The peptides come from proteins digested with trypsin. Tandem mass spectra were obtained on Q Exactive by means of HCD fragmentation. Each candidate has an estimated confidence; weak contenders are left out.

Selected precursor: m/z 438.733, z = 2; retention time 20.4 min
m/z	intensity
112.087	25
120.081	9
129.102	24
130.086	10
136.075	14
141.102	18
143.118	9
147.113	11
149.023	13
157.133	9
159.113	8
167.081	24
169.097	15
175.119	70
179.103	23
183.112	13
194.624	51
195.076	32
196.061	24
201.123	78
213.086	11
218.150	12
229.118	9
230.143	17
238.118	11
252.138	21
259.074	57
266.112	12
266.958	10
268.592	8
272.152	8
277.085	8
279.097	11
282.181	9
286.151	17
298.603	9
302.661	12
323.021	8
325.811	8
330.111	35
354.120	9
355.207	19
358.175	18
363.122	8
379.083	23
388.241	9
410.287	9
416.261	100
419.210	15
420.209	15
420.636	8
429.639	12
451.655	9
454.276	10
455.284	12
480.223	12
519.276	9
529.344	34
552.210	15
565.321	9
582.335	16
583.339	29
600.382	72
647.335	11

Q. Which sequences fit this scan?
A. EM(+15.99)ALGALR (prob. 98%)

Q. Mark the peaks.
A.
R-NH3 immonium	112.087
y1	175.119
b2-CH4SO	213.086
b2-H2O	259.074
b2	277.085
b3-H2O	330.111
y4	416.261
y5	529.344
y6	600.382

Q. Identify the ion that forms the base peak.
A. m/z 416.261 = y4; the last 4 residues (GALR), charge 1+.

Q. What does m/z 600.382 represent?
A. The peak at m/z 600.382 comes from y6, that is, the last 6 residues (ALGALR), charge 1+.